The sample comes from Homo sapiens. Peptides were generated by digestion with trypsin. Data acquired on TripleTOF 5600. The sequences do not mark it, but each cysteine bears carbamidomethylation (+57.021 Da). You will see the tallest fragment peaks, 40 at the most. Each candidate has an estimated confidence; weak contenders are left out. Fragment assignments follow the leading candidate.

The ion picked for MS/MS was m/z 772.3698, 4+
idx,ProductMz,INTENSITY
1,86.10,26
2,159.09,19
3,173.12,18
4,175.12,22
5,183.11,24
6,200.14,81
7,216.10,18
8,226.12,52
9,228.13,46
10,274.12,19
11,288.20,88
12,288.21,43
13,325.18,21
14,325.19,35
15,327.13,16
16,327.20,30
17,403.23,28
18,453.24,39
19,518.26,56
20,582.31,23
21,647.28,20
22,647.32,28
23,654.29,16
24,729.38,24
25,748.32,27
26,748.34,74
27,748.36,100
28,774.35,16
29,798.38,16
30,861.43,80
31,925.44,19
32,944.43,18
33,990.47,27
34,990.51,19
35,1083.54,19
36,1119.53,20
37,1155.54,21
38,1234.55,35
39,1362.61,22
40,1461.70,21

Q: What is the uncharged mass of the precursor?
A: 3085.450 Da. Working: subtract the proton mass 1.00728 from the m/z, then multiply by 4.

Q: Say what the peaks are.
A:
- 86.10: immonium L/I
- 159.09: immonium W
- 175.12: y1
- 200.14: a2
- 216.10: int SQ
- 226.12: int QP
- 228.13: b2
- 274.12: int SW
- 288.20: y2
- 327.20: b3
- 403.23: y3
- 453.24: int QPQV
- 518.26: y4
- 582.31: b5-H2O
- 748.34: y6
- 798.38: b7-H2O
- 861.43: y7
- 944.43: b8
- 990.47: y8
- 1119.53: y9
- 1155.54: b10-H2O
- 1234.55: y10
- 1362.61: y11

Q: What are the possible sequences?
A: NLVSWESQTQPQVQVQDEEITEDDLR 99%

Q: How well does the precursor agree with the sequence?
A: +0.8 ppm, based on a calculated m/z of 772.3692.

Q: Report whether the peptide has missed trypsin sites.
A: Zero missed sites.